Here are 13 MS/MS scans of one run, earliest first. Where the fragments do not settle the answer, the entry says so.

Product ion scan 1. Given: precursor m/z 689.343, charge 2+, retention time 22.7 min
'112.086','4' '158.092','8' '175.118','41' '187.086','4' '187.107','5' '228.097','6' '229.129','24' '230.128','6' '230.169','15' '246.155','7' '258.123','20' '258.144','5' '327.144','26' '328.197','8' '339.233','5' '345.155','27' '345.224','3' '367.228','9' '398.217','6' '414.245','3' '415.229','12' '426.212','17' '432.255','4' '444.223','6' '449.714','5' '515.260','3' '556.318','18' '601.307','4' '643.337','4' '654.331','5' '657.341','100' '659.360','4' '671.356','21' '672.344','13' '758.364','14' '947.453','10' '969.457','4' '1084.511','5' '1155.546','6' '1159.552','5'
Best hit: unknown
Precursor neutral mass: 1376.671 Da

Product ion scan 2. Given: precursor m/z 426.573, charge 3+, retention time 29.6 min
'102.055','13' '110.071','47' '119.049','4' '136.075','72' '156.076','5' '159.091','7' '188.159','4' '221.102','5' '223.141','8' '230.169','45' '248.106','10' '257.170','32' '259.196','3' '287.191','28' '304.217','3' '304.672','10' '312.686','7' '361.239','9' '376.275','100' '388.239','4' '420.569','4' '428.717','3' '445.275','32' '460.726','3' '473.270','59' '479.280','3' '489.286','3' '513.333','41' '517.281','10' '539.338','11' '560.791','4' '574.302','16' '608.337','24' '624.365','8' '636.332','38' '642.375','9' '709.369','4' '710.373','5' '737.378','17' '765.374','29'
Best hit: no peptide assigned
Precursor neutral mass: 1276.697 Da

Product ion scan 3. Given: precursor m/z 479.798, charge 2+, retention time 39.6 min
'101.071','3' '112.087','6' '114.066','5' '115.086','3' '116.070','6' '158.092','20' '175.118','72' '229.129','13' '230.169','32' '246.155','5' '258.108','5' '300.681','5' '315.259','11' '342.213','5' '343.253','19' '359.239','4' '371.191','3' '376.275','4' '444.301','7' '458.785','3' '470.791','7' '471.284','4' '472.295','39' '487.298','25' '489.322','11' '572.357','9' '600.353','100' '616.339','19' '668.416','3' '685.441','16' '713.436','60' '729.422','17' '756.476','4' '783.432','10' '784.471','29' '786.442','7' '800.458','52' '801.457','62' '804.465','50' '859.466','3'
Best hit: (tmt)-LEGALAR 65%
Precursor neutral mass: 957.581 Da
Ions assigned:
112.087  R-NH3 immonium
158.092  y1-NH3
175.118  y1
229.129  y2-NH3
230.169  cleaved tag
246.155  y2
258.108  internal-EGA
315.259  a1
342.213  y3-NH3
343.253  b1
359.239  y3
371.191  internal-EGAL
444.301  a2
470.791  p-H2O 2+
471.284  p-NH3 2+
472.295  b2
487.298  y5
572.357  a4
600.353  b4
616.339  y6
685.441  a5
713.436  b5
756.476  a6
784.471  b6

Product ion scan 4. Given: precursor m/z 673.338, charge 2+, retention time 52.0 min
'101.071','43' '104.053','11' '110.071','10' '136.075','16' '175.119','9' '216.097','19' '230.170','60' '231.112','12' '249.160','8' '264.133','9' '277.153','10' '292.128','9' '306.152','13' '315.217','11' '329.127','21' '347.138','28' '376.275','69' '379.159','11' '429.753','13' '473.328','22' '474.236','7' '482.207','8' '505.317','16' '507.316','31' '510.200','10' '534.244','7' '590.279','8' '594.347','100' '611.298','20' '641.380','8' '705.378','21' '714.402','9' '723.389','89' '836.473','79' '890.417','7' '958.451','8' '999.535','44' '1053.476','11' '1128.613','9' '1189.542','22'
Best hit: none found
Precursor neutral mass: 1344.661 Da

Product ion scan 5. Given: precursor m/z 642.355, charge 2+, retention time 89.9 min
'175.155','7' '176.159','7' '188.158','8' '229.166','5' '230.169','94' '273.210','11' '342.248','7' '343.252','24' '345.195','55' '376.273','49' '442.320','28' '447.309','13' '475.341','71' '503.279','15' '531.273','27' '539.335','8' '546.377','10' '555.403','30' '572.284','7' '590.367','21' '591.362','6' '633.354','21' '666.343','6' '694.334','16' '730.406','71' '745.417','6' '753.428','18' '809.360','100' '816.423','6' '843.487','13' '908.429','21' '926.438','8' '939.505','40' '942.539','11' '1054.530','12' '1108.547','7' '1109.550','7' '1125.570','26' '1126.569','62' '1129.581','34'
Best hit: no reliable match
Precursor neutral mass: 1282.695 Da

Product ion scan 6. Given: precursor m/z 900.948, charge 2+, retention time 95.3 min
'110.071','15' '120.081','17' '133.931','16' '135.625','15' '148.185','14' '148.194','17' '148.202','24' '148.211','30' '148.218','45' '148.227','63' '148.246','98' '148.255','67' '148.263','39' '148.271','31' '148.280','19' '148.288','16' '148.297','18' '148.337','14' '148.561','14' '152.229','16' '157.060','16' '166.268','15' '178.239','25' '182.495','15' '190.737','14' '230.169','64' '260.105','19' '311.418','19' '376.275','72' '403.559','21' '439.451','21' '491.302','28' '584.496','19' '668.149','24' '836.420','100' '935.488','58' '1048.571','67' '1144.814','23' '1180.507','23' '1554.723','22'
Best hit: unknown
Precursor neutral mass: 1799.881 Da

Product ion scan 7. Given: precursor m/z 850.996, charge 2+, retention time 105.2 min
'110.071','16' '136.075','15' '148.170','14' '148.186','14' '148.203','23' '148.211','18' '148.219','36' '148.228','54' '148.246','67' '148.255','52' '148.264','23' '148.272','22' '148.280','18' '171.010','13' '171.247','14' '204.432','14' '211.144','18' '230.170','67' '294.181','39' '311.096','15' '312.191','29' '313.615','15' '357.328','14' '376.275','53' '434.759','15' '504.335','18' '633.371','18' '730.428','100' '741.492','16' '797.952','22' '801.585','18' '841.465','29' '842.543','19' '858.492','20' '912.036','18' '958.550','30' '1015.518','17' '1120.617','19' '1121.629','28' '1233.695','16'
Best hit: unassigned
Precursor neutral mass: 1699.977 Da

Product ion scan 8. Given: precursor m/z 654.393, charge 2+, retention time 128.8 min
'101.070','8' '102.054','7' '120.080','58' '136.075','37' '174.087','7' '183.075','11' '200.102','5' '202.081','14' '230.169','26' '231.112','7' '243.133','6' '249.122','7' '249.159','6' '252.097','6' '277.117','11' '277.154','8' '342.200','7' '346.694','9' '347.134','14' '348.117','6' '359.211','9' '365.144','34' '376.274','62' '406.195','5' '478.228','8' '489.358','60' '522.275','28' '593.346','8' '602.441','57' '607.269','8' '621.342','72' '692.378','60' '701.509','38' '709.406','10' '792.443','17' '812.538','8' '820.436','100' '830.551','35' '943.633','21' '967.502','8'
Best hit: no confident match
Precursor neutral mass: 1306.771 Da

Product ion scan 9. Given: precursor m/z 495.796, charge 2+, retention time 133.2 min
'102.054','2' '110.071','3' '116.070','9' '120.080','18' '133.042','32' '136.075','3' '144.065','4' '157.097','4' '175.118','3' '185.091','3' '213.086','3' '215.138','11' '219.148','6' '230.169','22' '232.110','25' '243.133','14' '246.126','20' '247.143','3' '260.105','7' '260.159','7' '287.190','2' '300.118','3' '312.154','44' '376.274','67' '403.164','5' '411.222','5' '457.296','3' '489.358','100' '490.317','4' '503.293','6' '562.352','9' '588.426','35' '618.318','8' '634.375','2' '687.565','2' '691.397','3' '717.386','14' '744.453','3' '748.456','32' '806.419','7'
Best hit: (ac)-MGTAVLK(tmt) 35%
Precursor neutral mass: 989.577 Da
Ions assigned:
230.169  cleaved tag
376.274  y1
403.164  b4
489.358  y2
588.426  y3

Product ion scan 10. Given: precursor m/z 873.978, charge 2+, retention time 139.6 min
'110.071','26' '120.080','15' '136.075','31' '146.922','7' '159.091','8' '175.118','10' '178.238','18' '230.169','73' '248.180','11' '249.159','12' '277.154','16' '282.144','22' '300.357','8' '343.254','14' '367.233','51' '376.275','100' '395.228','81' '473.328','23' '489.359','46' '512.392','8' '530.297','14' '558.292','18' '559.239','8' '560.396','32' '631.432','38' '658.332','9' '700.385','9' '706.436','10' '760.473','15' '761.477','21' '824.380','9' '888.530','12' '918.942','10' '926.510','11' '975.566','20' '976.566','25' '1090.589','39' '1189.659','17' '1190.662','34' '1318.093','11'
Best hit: no peptide assigned
Precursor neutral mass: 1745.941 Da

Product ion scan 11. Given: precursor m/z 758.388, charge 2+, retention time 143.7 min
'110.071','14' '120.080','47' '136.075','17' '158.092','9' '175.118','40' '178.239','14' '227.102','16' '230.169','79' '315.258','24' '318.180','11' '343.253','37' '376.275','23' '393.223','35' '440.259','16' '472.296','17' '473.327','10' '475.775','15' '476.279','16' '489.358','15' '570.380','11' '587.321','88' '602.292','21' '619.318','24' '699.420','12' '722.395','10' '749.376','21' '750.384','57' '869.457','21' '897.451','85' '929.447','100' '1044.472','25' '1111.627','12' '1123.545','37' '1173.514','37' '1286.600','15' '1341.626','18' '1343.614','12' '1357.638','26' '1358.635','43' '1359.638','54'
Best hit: not identified
Precursor neutral mass: 1514.761 Da

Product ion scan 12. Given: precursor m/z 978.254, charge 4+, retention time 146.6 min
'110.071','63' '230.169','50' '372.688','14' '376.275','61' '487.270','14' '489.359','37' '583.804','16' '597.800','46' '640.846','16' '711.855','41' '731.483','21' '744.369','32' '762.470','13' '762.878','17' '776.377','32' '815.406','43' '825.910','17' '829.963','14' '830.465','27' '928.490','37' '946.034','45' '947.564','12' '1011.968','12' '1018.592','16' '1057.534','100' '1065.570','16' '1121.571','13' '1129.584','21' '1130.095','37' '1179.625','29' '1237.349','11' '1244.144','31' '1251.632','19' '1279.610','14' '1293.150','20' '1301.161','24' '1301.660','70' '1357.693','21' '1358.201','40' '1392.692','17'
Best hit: unidentified
Precursor neutral mass: 3908.987 Da

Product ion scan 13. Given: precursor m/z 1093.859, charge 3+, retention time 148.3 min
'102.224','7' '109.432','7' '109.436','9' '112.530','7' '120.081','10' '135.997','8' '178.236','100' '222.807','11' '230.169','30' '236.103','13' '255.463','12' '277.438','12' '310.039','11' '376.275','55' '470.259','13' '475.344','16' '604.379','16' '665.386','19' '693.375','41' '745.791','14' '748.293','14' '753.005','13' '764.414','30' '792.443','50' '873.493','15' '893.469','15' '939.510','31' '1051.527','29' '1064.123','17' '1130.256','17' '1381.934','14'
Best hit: unidentified
Precursor neutral mass: 3278.555 Da

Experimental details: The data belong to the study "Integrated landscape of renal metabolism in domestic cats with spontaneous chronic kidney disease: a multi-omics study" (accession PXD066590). The sample originates from Felis catus. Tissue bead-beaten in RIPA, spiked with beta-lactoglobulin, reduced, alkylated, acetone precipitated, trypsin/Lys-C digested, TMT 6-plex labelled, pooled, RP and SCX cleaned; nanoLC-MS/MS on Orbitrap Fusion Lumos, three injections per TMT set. Sample conditions: material: kidney cortex. Proteins were digested with trypsin. Mass spectrometer used: Orbitrap Fusion Lumos.